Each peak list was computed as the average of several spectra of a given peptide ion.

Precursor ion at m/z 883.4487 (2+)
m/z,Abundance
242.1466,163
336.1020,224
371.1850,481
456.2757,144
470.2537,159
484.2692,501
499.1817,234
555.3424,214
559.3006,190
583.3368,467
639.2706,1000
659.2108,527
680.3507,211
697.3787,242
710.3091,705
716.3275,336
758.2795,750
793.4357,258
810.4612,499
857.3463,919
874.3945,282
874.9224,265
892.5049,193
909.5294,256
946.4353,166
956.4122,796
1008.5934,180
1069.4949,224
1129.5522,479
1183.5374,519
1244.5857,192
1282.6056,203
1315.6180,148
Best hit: LQELVNLVVVC(cam)GDHGN
Chance of being right: 0.99
Share of listed intensity explained: 69%
Bonds covered: 10 of 15
Organism: Zea mays
Marked peaks: 499.1817 -> y5, 659.2108 -> y6, 758.2795 -> y7, 857.3463 -> y8, 956.4122 -> y9, 1069.4949 -> y10, 1183.5374 -> y11, 1282.6056 -> y12, 242.1466 -> b2, 371.1850 -> b3, 484.2692 -> b4, 583.3368 -> b5, 697.3787 -> b6, 810.4612 -> b7, 909.5294 -> b8, 1008.5934 -> b9, 680.3507 -> b6-NH3, 793.4357 -> b7-NH3, 892.5049 -> b8-NH3, 456.2757 -> a4, 555.3424 -> a5, 874.9224 -> precursor-NH3++, 470.2537 -> internal QELV

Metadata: Origin (species): Zea mays. Fragmented using CID.